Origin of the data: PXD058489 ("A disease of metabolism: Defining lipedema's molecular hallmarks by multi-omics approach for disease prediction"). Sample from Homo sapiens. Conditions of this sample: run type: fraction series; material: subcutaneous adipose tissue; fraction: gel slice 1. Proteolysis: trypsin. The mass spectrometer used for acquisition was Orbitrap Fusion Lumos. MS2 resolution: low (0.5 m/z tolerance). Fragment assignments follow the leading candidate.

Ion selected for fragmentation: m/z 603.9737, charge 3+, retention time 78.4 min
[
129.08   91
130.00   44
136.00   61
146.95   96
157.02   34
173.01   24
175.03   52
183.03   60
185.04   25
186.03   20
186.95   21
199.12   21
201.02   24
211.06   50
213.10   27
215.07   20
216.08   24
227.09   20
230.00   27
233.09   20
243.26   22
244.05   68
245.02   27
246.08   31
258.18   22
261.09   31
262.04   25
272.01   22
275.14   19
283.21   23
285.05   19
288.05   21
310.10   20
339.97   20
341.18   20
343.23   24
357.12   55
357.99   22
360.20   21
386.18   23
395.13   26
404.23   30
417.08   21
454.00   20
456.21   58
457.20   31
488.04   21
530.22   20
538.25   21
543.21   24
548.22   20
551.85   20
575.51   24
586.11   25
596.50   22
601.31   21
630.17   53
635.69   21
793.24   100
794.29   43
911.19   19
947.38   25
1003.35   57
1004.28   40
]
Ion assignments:
y1: 146.95
y2: 246.08
y4: 456.21
y5: 543.21
y5²⁺: 272.01
y6: 630.17
y7: 793.24
y8²⁺: 454.00
y9: 1003.35
b2: 175.03
b4: 360.20
b8²⁺: 404.23
y1-H2O: 129.08
y3-H2O: 341.18
b2-H2O: 157.02
b3-H2O: 285.05
b8-H2O²⁺: 395.13
imm(Y): 136.00
y7 iso1: 794.29
y9 iso1: 1004.28
Best match: SSQGATQM[Oxidation]PLYSSPIVK
Match confidence: confident
Competing matches: -
Elemental formula: C78H128N20O27S; Calculated mass: 1808.8979 Da; Precursor mass error: +0.8 ppm; Backbone bonds with an ion: 10 of 16; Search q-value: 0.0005; Source protein: Hormone-sensitive lipase (LIPE, Q05469); Location: 950-966; Organism: Homo sapiens; Order not shown by the fragments: Q3-G4, A5-M8, P14-I15